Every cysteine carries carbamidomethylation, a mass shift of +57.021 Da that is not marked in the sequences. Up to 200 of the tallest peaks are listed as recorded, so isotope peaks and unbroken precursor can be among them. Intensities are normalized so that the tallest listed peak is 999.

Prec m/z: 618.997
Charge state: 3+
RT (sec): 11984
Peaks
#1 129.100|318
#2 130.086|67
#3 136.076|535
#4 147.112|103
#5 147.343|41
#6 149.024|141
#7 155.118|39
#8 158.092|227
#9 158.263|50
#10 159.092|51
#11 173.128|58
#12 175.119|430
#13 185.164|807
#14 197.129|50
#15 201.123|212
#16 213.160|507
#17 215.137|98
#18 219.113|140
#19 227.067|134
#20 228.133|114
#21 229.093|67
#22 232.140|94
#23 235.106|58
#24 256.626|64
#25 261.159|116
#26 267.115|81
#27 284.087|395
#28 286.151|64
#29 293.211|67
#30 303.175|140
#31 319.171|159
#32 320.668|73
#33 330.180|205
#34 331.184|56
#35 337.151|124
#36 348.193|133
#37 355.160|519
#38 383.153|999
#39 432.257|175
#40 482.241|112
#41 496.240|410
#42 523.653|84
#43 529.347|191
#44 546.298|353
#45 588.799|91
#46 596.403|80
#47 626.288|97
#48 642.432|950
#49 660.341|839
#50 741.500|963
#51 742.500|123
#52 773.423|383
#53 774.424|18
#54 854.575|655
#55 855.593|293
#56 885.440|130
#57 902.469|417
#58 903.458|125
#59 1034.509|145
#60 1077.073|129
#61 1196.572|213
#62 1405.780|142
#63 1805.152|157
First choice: VLFSLVYMELNNLSGR
Probability: 0.99
PTMs: none
Molecular formula: C84H135N21O24S
Calculated monoisotopic mass: 1853.9710 Da
Share of listed intensity explained: 38%
Bond coverage: 10 of 15
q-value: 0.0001
Neutral mass: 1853.969 Da
Residues the ladder does not order: V1-L2, F3-V6, Y7-M8
What each peak is: 136.08 (imm Y) | 158.09 (y1-NH3) | 175.12 (y1) | 185.16 (a2) | 213.16 (b2) | 232.14 (y2) | 319.17 (y3) | 330.18 (LFS-H2O internal) | 331.18 (LFS-H2O internal M+1) | 348.19 (LFS internal) | 432.26 (y4) | 546.30 (y5) | 660.34 (y6) | 773.42 (y7) | 774.42 (y7 M+1) | 885.44 (y8-NH3) | 902.47 (y8) | 1196.57 (y10)

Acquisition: The sample material stems from Schistosoma mansoni. Experimental condition: material: male head; time: adult, 45 days after mouse infection; sex: male. Digestion protease: trypsin.